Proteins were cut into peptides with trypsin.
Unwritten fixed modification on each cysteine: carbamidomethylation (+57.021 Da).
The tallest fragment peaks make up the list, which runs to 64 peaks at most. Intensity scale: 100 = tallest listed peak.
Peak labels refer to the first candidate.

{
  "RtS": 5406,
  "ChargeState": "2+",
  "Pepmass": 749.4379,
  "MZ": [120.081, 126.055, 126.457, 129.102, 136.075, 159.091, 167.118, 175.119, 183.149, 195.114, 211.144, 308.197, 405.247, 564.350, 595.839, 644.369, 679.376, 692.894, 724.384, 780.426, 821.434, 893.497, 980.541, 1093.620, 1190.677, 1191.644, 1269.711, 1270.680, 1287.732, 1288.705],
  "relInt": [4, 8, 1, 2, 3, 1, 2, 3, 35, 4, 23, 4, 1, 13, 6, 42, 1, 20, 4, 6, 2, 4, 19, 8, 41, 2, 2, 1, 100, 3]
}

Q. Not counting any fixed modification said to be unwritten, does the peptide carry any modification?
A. No, none to report.

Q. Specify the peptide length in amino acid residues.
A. It contains 13 residues.

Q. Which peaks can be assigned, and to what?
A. y1 175.12; y4 564.35; y5 679.38; y6 780.43; y8 980.54; y9 1093.62; y10 1190.68; y10++ 595.84; y11 1287.73; y11++ 644.37; y12++ 692.89; b2 211.14; b3 308.20; b4 405.25; y11-H2O 1269.71; a2 183.15; internal PP-CO 167.12; internal PP 195.11; Imm-Y 136.08

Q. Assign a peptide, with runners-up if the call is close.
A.
1. LPPPISITDYLLR, 0.99

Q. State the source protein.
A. PCL7 protein (SMACR_04538, A0A8S8ZL18), residues 213 to 225.

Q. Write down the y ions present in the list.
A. y1, y4, y5, y6, y8, y9, y10, y11 and y12.